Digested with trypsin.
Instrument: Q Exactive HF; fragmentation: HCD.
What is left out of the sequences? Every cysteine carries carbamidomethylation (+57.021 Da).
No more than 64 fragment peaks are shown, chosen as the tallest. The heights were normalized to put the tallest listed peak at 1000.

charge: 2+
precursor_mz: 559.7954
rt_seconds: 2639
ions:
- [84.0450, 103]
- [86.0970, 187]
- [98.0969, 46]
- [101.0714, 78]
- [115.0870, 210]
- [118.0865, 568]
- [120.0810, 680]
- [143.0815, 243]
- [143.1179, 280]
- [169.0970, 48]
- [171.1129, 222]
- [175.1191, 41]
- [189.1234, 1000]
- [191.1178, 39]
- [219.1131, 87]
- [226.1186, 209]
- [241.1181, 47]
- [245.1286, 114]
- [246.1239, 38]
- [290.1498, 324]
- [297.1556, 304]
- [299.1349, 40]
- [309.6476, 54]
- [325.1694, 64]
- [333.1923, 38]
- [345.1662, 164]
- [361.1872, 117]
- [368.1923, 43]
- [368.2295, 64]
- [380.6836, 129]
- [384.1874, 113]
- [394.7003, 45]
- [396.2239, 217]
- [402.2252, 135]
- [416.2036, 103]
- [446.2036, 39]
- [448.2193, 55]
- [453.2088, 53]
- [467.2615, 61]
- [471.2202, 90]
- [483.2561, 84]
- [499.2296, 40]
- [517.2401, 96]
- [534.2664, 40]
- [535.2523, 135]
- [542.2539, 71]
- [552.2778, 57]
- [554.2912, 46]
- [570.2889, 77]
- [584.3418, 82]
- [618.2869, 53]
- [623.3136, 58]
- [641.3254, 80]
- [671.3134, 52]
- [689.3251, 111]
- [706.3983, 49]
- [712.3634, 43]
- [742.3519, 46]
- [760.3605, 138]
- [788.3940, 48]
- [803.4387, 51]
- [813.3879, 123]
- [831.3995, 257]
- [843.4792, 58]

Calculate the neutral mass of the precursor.
Taking the proton mass 1.00728 off the m/z and then multiplying by 2 gives 1117.576 Da.

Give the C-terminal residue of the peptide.
Valine, symbol V.

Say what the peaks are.
118.0865: y1 +V, 189.1234: y2 +A, 584.3418: y6, 143.0815: b2 +AA, 290.1498: b3 +F, 361.1872: b4 +A, 448.2193: b5 +S, 535.2523: b6 +S, 760.3605: b8 +PQ, 831.3995: b9 +A, 171.1129: y2-H2O, 517.2401: b6-H2O, 742.3519: b8-H2O, 813.3879: b9-H2O, 115.0870: a2, 333.1923: a4, 191.1178: internal AF-CO, 219.1131: internal AF, 226.1186: internal PQ, 297.1556: internal PQA, 384.1874: internal SPQA, 396.2239: internal PQAV, 467.2615: internal PQAVA, 84.0450: Q-NH3 immonium, 101.0714: Q immonium, 120.0810: F immonium

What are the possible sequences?
1) AAFASSPQAVAV (confident, 99%)

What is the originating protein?
S-adenosylmethionine synthase (metK, P72871), residues 415 to 426.

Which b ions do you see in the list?
b2, b3, b4, b5, b6, b8 and b9.

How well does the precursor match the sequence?
Taking 559.7957 as the calculated m/z, the error equals -0.5 ppm.

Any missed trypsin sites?
No site was missed.